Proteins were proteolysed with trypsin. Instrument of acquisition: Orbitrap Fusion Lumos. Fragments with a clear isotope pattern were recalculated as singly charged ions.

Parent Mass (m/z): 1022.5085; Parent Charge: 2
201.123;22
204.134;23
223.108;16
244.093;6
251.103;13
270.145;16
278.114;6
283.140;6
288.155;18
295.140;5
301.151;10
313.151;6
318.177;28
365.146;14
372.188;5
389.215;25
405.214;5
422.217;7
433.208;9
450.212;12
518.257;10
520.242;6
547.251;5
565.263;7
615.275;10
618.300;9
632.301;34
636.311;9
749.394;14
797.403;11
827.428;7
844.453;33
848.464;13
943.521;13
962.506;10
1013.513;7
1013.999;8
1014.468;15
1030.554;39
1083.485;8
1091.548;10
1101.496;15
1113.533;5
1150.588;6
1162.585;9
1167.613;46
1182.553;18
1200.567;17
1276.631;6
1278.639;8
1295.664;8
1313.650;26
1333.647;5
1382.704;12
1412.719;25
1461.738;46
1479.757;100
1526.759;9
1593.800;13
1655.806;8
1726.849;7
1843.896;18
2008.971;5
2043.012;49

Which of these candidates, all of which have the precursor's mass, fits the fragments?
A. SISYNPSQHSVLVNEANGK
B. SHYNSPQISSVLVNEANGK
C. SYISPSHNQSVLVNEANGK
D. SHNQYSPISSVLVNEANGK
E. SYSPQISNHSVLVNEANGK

Answer: A (SISYNPSQHSVLVNEANGK).

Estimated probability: 99%
Fragment annotation: {"b2": 201.123, "y2": 204.134, "SY-CO internal": 223.108, "NE internal": 244.093, "SY internal": 251.103, "b3-H2O": 270.145, "YN internal": 278.114, "b3": 288.155, "PSQ-H2O internal": 295.140, "y3-NH3": 301.151, "PSQ internal": 313.151, "y3": 318.177, "SYN internal": 365.146, "y4-NH3": 372.188, "y4": 389.215, "b4-H2O": 433.208, "PSQH internal": 450.212, "y5": 518.257, "b5-H2O": 547.251, "b5": 565.263, "y6-NH3": 615.275, "y6": 632.301, "PSQHSV internal": 636.311, "y15++": 797.403, "y8-NH3": 827.428, "y8": 844.453, "y9": 943.521, "prec-H2O++": 1013.513, "prec-NH3++": 1013.999, "b9": 1014.468, "y10": 1030.554, "b10-H2O": 1083.485, "b10": 1101.496, "y11-NH3": 1150.588, "y11": 1167.613, "b11-H2O": 1182.553, "b11": 1200.567, "y12-NH3": 1278.639, "y12": 1295.664, "b12": 1313.650, "y13": 1382.704, "b13": 1412.719, "y14-H2O": 1461.738, "y14": 1479.757, "b14": 1526.759, "y15": 1593.800, "b15": 1655.806, "b16": 1726.849, "y17": 1843.896}